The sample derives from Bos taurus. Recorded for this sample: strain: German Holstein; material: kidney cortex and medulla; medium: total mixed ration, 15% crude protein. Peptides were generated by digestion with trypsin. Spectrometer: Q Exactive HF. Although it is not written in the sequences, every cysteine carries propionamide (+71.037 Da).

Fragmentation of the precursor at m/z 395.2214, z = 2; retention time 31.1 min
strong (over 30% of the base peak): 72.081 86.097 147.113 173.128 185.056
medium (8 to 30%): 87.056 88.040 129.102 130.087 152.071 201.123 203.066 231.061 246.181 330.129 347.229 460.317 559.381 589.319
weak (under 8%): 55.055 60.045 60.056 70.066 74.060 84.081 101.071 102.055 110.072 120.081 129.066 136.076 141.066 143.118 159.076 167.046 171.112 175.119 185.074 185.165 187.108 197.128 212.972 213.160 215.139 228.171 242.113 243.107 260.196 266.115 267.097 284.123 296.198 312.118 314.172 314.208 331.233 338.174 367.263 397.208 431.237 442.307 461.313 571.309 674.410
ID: DDVITVK, probability 0.99
Calculated monoisotopic mass: 788.4280 Da; Precursor mass error: +0.3 ppm; Intensity explained: 72%; Cleavages seen: 6 of 6; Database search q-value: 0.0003; Source protein: Dihydrolipoyllysine-residue succinyltransferase component of 2-oxoglutarate dehydrogenase complex, mitochondrial (DLST, P11179); Location: 69-75; Organism: Bos taurus; Precursor neutral mass: 788.428 Da
Annotation: V immonium 72.081, T immonium 74.060, K-NH3 immonium 84.081, L/I immonium 86.097, a1 88.040, y1-H2O 129.102, y1-NH3 130.087, y1 147.113, TV-CO internal 173.128, VI-CO internal 185.165, IT-H2O internal 197.128, TV internal 201.123, a2 203.066, VI internal 213.160, IT internal 215.139, y2-H2O 228.171, b2 231.061, y2 246.181, VIT-H2O internal 296.198, b3-H2O 312.118, VIT internal 314.208, b3 330.129, y3 347.229, y4 460.317, y5 559.381, y6 674.410